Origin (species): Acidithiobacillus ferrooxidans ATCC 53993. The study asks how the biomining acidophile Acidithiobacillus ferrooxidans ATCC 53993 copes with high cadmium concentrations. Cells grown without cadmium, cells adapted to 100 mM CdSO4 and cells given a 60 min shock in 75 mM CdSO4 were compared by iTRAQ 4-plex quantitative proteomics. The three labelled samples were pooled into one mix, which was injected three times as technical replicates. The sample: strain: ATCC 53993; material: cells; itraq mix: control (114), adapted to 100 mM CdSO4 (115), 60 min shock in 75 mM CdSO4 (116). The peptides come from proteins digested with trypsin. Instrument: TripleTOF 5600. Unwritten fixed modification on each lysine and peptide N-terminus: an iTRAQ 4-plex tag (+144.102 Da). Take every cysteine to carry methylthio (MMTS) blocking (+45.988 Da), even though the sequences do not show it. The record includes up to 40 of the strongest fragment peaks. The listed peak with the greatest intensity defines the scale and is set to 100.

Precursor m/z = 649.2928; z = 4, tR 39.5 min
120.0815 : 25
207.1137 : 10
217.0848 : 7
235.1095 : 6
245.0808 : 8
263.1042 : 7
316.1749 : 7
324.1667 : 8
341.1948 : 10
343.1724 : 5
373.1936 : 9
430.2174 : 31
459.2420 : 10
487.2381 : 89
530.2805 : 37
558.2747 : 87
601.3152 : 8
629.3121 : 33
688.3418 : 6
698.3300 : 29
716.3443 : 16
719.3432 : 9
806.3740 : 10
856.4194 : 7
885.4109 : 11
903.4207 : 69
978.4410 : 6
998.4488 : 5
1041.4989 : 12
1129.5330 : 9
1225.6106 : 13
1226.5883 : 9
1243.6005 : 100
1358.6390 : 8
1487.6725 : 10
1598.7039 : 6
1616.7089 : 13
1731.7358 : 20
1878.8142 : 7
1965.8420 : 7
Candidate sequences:
  GGGGGGAASFDEEDPSRPSGGSSAGGAR	99%
Modifications: only the fixed ones
Chemical formula: C100[13C]3H160N35[15N]O43
Calculated mass: 2593.1511 Da
Share of listed intensity explained: 95%
Source protein: Single-stranded DNA-binding protein (DN052_10540, A0A2W1KNE0)
Location: 111-138
Organism: Acidithiobacillus ferrooxidans
Neutral mass: 2593.142 Da
Order not fixed by the main ion series: G1-G3, P15-R17, G20-R28
What each peak is: y14 (1243.6005) | b6 (487.2381) | b7 (558.2747) | y11 (903.4207) | a7 (530.2805) | b8 (629.3121) | b5 (430.2174) | b9-18 (698.3300) | F immonium (120.0815) | y18 (1731.7358) | b9 (716.3443) | y14-18 (1225.6106) | y17 (1616.7089) | y12-18 (1041.4989) | y11-18 (885.4109) | int PSR (341.1948) | int SF-28 (207.1137) | y16 (1487.6725) | y10 (806.3740) | a6 (459.2420) | y13-17 (1129.5330) | b4 (373.1936) | y14-17 (1226.5883) | y9 (719.3432) | a8 (601.3152) | y15 (1358.6390) | b3 (316.1749) | int FD (263.1042) | y20 (1965.8420) | y19 (1878.8142) | int SF (235.1095) | b11 (978.4410) | y17-18 (1598.7039) | y4-17 (343.1724)